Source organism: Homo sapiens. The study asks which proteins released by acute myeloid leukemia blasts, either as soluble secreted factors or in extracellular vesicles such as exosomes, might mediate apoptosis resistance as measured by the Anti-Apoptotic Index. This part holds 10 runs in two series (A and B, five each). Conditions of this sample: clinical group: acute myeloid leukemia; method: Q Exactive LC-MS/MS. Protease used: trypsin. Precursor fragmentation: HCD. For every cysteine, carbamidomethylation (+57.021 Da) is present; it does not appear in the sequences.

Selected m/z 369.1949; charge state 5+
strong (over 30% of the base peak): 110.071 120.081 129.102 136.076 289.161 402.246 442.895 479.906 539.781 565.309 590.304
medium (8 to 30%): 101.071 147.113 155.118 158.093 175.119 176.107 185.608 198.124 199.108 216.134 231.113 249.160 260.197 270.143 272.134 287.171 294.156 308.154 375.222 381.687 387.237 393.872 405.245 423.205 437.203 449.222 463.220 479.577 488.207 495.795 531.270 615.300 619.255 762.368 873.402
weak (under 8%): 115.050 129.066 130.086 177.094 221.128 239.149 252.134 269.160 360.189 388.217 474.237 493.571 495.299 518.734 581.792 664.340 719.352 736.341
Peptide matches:
1) KSATQFTGRYHYLGGR (high, 99%)
Molecular formula: C82H124N26O23
Theoretical neutral mass: 1840.9333 Da
Mass error: +2.6 ppm
Taxon: Homo sapiens
Assigned peaks:
ion	m/z
y1	175.119
y3	289.161
y4	402.246
y5	565.309
y9²⁺	539.781
y9³⁺	360.189
y10²⁺	590.304
y10³⁺	393.872
y11³⁺	442.895
b2	216.134
b3	287.171
b4	388.217
y1-NH3	158.093
y3-NH3	272.134
y9-NH3²⁺	531.270
y10-NH3²⁺	581.792
y12-NH3²⁺	719.352
b2-H2O	198.124
b2-NH3	199.108
b3-H2O	269.160
b3-NH3	270.143
b4-H2O²⁺	185.608
internal GG	115.050
immonium Q	101.071
immonium H	110.071
immonium F	120.081
immonium Y	136.076